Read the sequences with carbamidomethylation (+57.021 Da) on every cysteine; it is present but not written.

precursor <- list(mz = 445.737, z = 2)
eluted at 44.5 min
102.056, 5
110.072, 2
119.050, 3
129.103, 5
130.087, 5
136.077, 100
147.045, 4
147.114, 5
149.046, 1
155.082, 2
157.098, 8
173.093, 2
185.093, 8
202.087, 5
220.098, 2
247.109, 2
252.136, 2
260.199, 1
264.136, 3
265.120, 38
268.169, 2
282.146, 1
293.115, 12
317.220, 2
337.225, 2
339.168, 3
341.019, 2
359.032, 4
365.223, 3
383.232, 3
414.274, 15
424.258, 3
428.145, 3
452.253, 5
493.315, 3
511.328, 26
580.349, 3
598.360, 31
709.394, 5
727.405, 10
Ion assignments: 147.114 y1 +K; 260.199 y2 +I; 317.220 y3 +G; 414.274 y4 +P; 511.328 y5 +P; 598.360 y6 +S; 727.405 y7 +E; 293.115 b2 +YE; 129.103 y1-H2O; 130.087 y1-NH3; 580.349 y6-H2O; 709.394 y7-H2O; 265.120 a2; 155.082 int(PG); 157.098 int(SP-CO); 185.093 int(SP); 252.136 int(PPG); 264.136 int(SPP-H2O); 268.169 int(PGI); 282.146 int(SPP); 339.168 int(SPPG); 365.223 int(PPGI); 102.056 E immonium; 136.077 Y immonium
Peptide candidates: {"YESPPGIK": "99%"}
Elemental formula: C41H63N9O13 | Calculated monoisotopic mass: 889.4545 Da | From protein: Apolipophorin protein (I, G1UIS8) | Location: 100-107 | Protein's organism: Bombyx mori | Precursor neutral mass: 889.459 Da

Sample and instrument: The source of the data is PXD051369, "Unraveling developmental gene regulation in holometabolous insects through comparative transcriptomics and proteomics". Species of origin: Bombyx mori. Conditions of this sample: material: whole animal; time: egg, freshly laid (white); stage: egg. The digesting enzyme was trypsin. Measured on Orbitrap Exploris 480 (HCD).